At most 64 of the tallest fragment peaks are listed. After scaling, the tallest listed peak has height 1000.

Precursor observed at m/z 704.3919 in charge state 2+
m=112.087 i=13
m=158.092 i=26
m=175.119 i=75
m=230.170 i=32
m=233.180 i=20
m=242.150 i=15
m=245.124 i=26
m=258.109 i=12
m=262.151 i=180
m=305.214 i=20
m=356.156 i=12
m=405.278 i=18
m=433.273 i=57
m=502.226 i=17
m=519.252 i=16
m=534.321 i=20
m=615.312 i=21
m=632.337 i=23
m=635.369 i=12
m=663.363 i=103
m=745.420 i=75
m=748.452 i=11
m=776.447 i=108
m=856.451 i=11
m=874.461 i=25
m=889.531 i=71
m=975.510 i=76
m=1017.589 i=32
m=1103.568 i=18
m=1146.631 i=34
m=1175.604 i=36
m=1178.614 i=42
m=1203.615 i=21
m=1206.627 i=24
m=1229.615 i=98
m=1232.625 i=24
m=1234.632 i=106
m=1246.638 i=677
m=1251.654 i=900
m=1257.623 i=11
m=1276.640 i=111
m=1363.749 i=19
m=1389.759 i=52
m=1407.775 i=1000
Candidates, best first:
1. [TMTpro]-QTEILQESR - 99%
Modified residues: a TMTpro tag on the N-terminus; Formula: C53[13C]7H103N15[15N]2O21; Error: +0.2 ppm; Matched intensity: 48%; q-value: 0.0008; Precursor neutral mass: 1406.769 Da; Order taken from the database: none
Fragment matches:
  175.119 y1
  262.151 y2
  519.252 y4
  632.337 y5
  745.420 y6
  874.461 y7
  975.510 y8
  433.273 b1
  534.321 b2
  663.363 b3
  776.447 b4
  889.531 b5
  1017.589 b6
  1146.631 b7
  158.092 y1-NH3
  245.124 y2-NH3
  502.226 y4-NH3
  615.312 y5-NH3
  856.451 y7-H2O
  405.278 a1
  635.369 a3
  748.452 a4
  1407.775 precursor
  112.087 Imm-R-NH3
  305.214 intact tag

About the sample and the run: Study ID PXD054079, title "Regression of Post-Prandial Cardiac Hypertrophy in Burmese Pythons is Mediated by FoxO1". In terms of species, the sample is from Python bivittatus. Experimental condition: material: heart ventricle tissue; mixed: pooled feeding timepoints (TMT multiplex). Cleavage enzyme: trypsin. The spectra were recorded on Q Exactive HF-X. Fragment m/z values are singly charged equivalents where a charge could be assigned, and as recorded otherwise.